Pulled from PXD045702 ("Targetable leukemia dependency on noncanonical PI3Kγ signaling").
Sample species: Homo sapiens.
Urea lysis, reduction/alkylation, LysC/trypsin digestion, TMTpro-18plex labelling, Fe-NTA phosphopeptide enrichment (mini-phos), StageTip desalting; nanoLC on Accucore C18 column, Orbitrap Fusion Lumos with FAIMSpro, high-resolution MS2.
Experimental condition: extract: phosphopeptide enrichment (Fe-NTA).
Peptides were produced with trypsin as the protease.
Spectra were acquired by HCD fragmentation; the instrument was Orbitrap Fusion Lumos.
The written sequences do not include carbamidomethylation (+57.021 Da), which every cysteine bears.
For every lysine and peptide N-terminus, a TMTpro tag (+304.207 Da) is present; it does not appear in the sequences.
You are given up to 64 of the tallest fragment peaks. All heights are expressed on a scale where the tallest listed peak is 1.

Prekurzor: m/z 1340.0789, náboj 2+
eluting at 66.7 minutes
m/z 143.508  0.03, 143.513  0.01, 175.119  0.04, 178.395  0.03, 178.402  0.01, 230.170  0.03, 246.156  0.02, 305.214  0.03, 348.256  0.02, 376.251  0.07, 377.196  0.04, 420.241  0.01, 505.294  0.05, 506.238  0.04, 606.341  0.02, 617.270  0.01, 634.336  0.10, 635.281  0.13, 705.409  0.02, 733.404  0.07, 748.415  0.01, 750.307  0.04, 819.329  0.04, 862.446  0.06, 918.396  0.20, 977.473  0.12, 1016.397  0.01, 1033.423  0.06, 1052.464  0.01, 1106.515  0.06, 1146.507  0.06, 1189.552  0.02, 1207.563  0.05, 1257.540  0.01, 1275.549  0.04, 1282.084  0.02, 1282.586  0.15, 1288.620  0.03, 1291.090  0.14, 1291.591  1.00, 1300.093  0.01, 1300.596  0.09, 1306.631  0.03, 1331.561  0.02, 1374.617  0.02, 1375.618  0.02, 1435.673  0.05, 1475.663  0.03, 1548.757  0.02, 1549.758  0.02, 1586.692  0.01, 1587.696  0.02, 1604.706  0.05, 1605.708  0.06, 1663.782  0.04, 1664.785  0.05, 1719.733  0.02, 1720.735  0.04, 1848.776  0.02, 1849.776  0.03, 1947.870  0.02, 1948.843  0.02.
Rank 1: AEEVEDETVELDVS(ph)DEEMAR
Assignment confidence: near certain, 99%
Alternative assignments: -
Molecular formula: C100[13C]7H173N24[15N]2O49PS
Theoretical neutral mass: 2678.1479 Da
Precursor error: -1.7 ppm
Share of listed intensity explained: 58%
Backbone bonds with an ion: 18 of 19
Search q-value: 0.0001
Source protein: M-phase phosphoprotein 6 (MPHOSPH6, Q99547)
Protein positions: 97-116
Species: Homo sapiens
Identified fragments: 175.119 [y1] | 246.156 [y2] | 305.214 [intact tag] | 348.256 [a1] | 376.251 [b1] | 377.196 [y3] | 505.294 [b2] | 506.238 [y4] | 606.341 [a3] | 617.270 [y5-H2O] | 634.336 [b3] | 635.281 [y5] | 705.409 [a4] | 733.404 [b4] | 750.307 [y6] | 819.329 [y7-H3PO4] | 862.446 [b5] | 918.396 [y8-H3PO4] | 977.473 [b6] | 1033.423 [y9-H3PO4] | 1106.515 [b7] | 1146.507 [y10-H3PO4] | 1189.552 [b8-H2O] | 1207.563 [b8] | 1275.549 [y11-H3PO4] | 1288.620 [b9-H2O] | 1291.090 [precursor-H3PO4++] | 1306.631 [b9] | 1331.561 [precursor-NH3++] | 1374.617 [y12-H3PO4] | 1375.618 [y12-H3PO4 isotope] | 1435.673 [b10] | 1475.663 [y13-H3PO4] | 1548.757 [b11] | 1549.758 [b11 isotope] | 1604.706 [y14-H3PO4] | 1605.708 [y14-H3PO4 isotope] | 1663.782 [b12] | 1664.785 [b12 isotope] | 1719.733 [y15-H3PO4] | 1720.735 [y15-H3PO4 isotope] | 1848.776 [y16-H3PO4] | 1849.776 [y16-H3PO4 isotope]